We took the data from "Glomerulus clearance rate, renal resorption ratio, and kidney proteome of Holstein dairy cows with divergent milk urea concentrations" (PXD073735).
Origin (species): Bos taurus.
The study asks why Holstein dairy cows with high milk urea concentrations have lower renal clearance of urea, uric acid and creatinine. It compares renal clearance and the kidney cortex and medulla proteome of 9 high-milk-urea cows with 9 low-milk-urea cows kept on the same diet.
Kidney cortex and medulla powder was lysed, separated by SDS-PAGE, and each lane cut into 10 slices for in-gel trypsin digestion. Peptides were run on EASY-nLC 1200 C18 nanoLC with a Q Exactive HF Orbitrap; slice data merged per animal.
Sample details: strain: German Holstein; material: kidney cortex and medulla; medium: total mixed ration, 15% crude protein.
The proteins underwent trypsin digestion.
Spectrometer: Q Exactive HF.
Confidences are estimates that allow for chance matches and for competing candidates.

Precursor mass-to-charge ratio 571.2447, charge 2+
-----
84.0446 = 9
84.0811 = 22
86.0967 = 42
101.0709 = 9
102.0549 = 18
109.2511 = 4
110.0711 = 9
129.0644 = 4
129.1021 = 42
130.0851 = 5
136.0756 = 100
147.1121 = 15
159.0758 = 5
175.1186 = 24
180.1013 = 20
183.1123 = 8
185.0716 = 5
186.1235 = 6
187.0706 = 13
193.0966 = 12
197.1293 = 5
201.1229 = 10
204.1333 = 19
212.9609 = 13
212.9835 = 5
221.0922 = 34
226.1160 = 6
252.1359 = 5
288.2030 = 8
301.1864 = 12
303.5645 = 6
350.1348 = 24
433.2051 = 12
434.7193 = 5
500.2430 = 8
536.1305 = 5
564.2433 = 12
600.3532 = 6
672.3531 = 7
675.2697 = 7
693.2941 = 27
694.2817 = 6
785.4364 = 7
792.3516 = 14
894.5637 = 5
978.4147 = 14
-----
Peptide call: YGEVEMNDGK
Posterior probability: 99%
Modifications: none
Formula: C47H72N12O19S
Calculated mass: 1140.4757 Da
Mass error: -0.8 ppm
Protein's organism: Bos taurus
Residues the ladder does not order: N7-D8
Labelled peaks: 147.1121 (y1+); 204.1333 (y2+); 433.2051 (y4+); 564.2433 (y5+); 693.2941 (y6+); 792.3516 (y7+); 978.4147 (y9+); 221.0922 (b2+); 350.1348 (b3+); 129.1021 (y1-H2O+); 130.0851 (y1-NH3+); 186.1235 (y2-H2O+); 675.2697 (y6-H2O+); 193.0966 (a2+); 159.0758 (int GE-CO); 187.0706 (int GE); 84.0446 (Imm-E-H2O); 84.0811 (Imm-K-NH3); 102.0549 (Imm-E); 136.0756 (Imm-Y)